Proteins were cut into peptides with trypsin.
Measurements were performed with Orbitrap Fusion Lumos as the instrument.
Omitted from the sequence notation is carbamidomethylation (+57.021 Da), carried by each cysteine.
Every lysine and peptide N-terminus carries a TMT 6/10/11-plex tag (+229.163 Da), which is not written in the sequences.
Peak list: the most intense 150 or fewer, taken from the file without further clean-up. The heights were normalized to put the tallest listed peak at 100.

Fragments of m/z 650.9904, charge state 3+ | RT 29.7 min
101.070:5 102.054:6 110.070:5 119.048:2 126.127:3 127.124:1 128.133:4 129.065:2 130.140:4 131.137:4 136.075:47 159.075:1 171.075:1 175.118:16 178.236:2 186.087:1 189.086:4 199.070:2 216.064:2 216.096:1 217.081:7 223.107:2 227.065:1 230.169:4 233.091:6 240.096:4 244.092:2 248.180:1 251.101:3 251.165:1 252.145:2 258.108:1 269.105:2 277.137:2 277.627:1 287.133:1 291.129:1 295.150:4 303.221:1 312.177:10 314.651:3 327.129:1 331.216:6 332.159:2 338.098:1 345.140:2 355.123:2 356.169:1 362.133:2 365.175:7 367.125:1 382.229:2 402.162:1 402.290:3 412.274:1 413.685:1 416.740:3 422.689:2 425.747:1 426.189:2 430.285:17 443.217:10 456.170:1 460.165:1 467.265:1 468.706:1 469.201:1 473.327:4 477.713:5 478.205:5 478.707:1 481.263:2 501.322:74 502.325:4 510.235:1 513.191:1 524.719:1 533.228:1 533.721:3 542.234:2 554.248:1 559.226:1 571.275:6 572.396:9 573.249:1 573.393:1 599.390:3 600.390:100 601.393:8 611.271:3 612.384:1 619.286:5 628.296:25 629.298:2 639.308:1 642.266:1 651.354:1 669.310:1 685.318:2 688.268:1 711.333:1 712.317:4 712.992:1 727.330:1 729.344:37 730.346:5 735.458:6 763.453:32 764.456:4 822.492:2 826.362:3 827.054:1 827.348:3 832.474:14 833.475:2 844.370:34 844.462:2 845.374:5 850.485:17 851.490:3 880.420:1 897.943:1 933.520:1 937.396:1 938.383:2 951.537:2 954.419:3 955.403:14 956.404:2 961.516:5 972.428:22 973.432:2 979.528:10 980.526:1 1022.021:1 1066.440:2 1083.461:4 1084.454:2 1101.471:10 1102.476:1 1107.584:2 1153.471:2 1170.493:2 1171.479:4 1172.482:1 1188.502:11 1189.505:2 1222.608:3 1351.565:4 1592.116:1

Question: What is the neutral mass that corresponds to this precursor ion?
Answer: Result 1949.949 Da; calc: (m/z − 1.00728) × 3.

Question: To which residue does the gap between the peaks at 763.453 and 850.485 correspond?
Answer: Observed difference: 87.032. Matching residue: serine (S). Residue mass: 87.032.

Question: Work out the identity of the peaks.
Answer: [(175.118, "y(1) +R"), (312.177, "y(2) +H"), (443.217, "y(3) +M"), (571.275, "y(4) +Q"), (628.296, "y(5) +G"), (314.651, "y(5)²⁺"), (729.344, "y(6) +T"), (365.175, "y(6)²⁺"), (844.370, "y(7) +D"), (422.689, "y(7)²⁺"), (972.428, "y(8) +Q"), (1101.471, "y(9) +E"), (1188.502, "y(10) +S"), (1351.565, "y(11) +Y"), (331.216, "b(1) +T"), (430.285, "b(2) +V"), (501.322, "b(3) +A"), (600.390, "b(4) +V"), (763.453, "b(5) +Y"), (850.485, "b(6) +S"), (979.528, "b(7) +E"), (1107.584, "b(8) +Q"), (1222.608, "b(9) +D"), (295.150, "y(2)-NH3"), (426.189, "y(3)-NH3"), (554.248, "y(4)-NH3"), (277.627, "y(4)-NH3²⁺"), (611.271, "y(5)-NH3"), (711.333, "y(6)-H2O"), (712.317, "y(6)-NH3"), (356.169, "y(6)-H2O²⁺"), (826.362, "y(7)-H2O"), (827.348, "y(7)-NH3"), (413.685, "y(7)-H2O²⁺"), (954.419, "y(8)-H2O"), (955.403, "y(8)-NH3"), (477.713, "y(8)-H2O²⁺"), (478.205, "y(8)-NH3²⁺"), (1083.461, "y(9)-H2O"), (542.234, "y(9)-H2O²⁺"), (1170.493, "y(10)-H2O"), (1171.479, "y(10)-NH3"), (412.274, "b(2)-H2O"), (832.474, "b(6)-H2O"), (961.516, "b(7)-H2O"), (303.221, "a(1)"), (402.290, "a(2)"), (473.327, "a(3)"), (572.396, "a(4)"), (735.458, "a(5)"), (822.492, "a(6)"), (951.537, "a(7)"), (159.075, "TG internal"), (186.087, "GQ internal"), (189.086, "SE-CO internal"), (199.070, "SE-H2O internal"), (216.096, "QD-CO internal"), (217.081, "SE internal"), (223.107, "YS-CO internal"), (233.091, "YS-H2O internal"), (240.096, "EQ-H2O internal"), (244.092, "QD internal"), (251.101, "YS internal"), (258.108, "EQ internal"), (269.105, "MH internal"), (287.133, "TGQ internal"), (327.129, "SEQ-H2O internal"), (345.140, "SEQ internal"), (402.162, "QDTG internal"), (460.165, "SEQD internal"), (101.070, "immonium Q"), (102.054, "immonium E"), (110.070, "immonium H"), (136.075, "immonium Y"), (230.169, "intact tag"), (126.127, "tag reporter"), (127.124, "tag reporter"), (128.133, "tag reporter"), (130.140, "tag reporter"), (131.137, "tag reporter"), (478.707, "y(8)-NH3²⁺ isotope"), (502.325, "b(3) isotope"), (601.393, "b(4) isotope"), (629.298, "y(5) isotope"), (730.346, "y(6) isotope"), (764.456, "b(5) isotope"), (833.475, "b(6)-H2O isotope"), (845.374, "y(7) isotope"), (851.490, "b(6) isotope"), (956.404, "y(8)-NH3 isotope"), (973.432, "y(8) isotope"), (980.526, "b(7) isotope"), (1102.476, "y(9) isotope"), (1172.482, "y(10)-NH3 isotope"), (1189.505, "y(10) isotope")]

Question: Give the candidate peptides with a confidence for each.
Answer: {"TVAVYSEQDTGQMHR": 0.99}

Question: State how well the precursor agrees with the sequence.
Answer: The calculated m/z comes out at 650.9895, for an error of +1.3 ppm.

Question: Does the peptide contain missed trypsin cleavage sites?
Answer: Zero missed sites.

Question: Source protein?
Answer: pyruvate carboxylase (PC, A0ABI8ASF2), residues 128 to 142.

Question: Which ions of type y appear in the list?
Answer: y1, y2, y3, y4, y5, y6, y7, y8, y9, y10 and y11.